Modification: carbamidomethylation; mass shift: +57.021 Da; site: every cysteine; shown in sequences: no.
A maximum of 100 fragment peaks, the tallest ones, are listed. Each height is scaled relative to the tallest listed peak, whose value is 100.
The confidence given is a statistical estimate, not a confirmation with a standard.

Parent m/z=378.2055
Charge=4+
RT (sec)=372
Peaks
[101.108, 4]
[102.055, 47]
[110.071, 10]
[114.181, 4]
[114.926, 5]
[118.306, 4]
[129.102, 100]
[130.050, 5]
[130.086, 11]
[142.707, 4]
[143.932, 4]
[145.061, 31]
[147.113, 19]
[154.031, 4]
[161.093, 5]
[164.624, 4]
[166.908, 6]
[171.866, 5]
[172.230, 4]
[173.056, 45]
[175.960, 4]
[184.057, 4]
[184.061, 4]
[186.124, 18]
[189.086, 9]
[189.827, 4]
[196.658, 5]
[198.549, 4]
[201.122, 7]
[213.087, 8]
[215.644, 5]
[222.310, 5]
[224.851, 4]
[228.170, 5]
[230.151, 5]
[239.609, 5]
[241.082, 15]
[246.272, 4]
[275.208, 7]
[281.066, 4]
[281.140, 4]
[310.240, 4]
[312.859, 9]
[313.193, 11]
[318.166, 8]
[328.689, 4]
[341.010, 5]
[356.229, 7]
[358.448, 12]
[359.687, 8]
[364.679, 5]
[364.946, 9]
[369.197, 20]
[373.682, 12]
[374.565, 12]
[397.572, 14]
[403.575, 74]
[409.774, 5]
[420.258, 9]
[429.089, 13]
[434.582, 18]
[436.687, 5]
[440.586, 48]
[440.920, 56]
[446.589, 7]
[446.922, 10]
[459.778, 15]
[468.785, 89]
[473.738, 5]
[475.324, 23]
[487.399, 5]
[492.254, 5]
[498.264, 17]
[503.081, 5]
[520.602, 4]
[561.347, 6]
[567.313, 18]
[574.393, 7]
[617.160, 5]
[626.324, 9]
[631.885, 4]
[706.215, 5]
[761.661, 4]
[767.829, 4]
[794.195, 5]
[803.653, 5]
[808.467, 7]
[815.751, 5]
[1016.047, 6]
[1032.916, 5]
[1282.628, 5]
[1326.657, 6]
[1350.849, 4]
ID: [+43.0058]-EESGKPGAHVTVKK
How sure: 0.99
Calculated mass: 1508.7947 Da
Error: -1.2 ppm
Share of listed intensity explained: 49%
Backbone bonds with an ion: 10 of 13
Organism: Homo sapiens
Observed mass: 1508.793 Da
Fragment ions:
ion	m/z
immonium K	101.11
immonium E	102.06
immonium H	110.07
y1-H2O	129.10
y1-NH3	130.09
a1	145.06
y1	147.11
b1	173.06
y2	275.21
y9+++	312.86
y9+++ iso1	313.19
y6++	356.23
y11+++	374.57
y12+++	403.58
y8++	420.26
y13+++	446.59
y13+++ iso1	446.92
y9-H2O++	459.78
y9++	468.79
y4	475.32
y11++	561.35
y5	574.39

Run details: Derived from Homo sapiens. Sample conditions: clinical group: histologically normal; time: fetal; material: ovary; extract: basic reversed-phase peptide fractionation; method: basic reversed-phase fractionation, LTQ Orbitrap Velos; fraction: 26. Digestion was done with trypsin. Tandem mass spectra were obtained by HCD.